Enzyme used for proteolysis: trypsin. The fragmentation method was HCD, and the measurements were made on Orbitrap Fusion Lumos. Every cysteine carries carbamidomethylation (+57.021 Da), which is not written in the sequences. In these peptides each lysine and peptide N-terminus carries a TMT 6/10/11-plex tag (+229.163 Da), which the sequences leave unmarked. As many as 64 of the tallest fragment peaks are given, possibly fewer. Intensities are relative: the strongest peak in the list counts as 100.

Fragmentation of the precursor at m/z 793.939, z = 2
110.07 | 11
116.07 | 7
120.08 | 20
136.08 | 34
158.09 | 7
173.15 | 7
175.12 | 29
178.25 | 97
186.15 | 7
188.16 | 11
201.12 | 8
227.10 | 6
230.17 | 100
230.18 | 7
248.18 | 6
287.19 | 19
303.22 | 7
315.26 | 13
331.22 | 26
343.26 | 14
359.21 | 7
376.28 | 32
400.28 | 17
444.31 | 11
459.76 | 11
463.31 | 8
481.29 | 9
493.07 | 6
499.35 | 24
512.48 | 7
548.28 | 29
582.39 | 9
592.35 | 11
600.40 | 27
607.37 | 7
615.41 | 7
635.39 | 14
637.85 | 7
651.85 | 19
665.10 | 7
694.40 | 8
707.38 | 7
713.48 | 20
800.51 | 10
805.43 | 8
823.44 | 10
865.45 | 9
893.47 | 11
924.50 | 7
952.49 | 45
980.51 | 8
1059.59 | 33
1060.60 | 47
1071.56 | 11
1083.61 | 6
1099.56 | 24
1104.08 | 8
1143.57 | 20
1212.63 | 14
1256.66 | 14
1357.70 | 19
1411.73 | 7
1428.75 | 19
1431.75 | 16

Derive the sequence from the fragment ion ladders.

A precursor at m/z 793.939 with charge 2+ means a neutral mass of 1585.863 Da.

y fragments, read from the C-terminus, starting with one water and one proton (19.018):
y1 175.12: +156.10 = R
y ion 635.39: +460.27 = a gap that this step does not resolve
y ion 893.47: +258.08 = perhaps E + E
y ion 980.51: +87.04 = S
y ion 1143.57: +163.06 = Y
y ion 1256.66: +113.09 = L/I
How far from the last y ion to MH+? 330.21 = T with the terminal +229.16

We read the b series from the N-terminus, starting from a proton (1.007):
b1 331.22: +330.21 = T with the terminal +229.16
b2 444.31: +113.09 = L/I
b3 607.37: +163.06 = Y
b4 694.40: +87.03 = S
b5 823.44: +129.04 = E
b6 952.49: +129.05 = E
b7 1099.56: +147.07 = F
b8 1212.63: +113.07 = L/I
MH+ less water exceeds the last b ion by 356.23, corresponding to a gap that this step does not resolve

Between the cleavages of b 1212.63 and y 175.12, by the precursor mass: 200.13 = a mass that would fit L/I + S, or T + V

Result: TLYSEEFL[200.13 Da]R, incomplete where a mass is shown. L is written for L/I.

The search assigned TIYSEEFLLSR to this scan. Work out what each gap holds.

200.13: LS, 200.116 by calculation
Peptide mass: 1585.855 Da (calculated).

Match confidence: firm
Annotated peaks:
120.08 immonium F
136.08 immonium Y
158.09 y1-NH3
175.12 y1
230.17 cleaved tag
303.22 a1
331.22 b1
444.31 b2
607.37 b3
635.39 y5
694.40 b4
805.43 b5-H2O
823.44 b5
893.47 y7
952.49 b6
980.51 y8
1071.56 a7
1099.56 b7
1143.57 y9
1212.63 b8
1256.66 y10